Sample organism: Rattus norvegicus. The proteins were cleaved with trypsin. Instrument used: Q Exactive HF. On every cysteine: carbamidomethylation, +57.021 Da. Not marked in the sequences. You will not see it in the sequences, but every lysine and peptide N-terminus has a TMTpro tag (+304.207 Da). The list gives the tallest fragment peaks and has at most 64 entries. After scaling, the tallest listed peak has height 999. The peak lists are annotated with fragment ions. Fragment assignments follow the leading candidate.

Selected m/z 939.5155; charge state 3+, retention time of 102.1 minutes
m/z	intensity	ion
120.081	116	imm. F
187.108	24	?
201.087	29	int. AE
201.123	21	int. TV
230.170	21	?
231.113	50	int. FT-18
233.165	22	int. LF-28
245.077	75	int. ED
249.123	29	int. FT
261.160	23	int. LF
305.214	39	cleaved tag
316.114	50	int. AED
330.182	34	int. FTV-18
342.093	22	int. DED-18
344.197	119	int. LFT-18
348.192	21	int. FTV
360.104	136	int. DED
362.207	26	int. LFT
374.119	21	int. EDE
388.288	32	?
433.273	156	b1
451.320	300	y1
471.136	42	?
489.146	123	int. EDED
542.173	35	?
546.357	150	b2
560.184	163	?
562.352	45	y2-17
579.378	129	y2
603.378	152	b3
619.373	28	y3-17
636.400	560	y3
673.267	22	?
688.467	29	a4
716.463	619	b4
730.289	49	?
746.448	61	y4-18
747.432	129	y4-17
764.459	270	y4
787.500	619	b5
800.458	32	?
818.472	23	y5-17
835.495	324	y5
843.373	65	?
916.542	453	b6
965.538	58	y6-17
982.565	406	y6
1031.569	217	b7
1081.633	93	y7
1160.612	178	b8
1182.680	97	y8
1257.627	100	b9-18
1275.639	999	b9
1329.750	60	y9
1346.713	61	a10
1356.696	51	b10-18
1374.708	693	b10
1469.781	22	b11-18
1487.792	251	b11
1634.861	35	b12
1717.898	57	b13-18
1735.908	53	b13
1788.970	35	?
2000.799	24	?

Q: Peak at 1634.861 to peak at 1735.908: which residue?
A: The distance between the peaks is 101.047, which fits the residue mass of threonine (T), 101.048.

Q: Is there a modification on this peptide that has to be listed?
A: None.

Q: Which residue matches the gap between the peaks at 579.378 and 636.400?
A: The gap is 57.022, which matches glycine (G), residue mass 57.021.

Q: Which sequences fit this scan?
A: QLGLAEDEDVLFTVFAQGQK (99%)

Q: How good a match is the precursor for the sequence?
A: The calculated m/z is 939.5157, so the error is -0.2 ppm.

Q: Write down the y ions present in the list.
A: y1, y2, y3, y4, y5, y6, y7, y8 and y9.

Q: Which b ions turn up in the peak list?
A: b1, b2, b3, b4, b5, b6, b7, b8, b9, b10, b11, b12 and b13.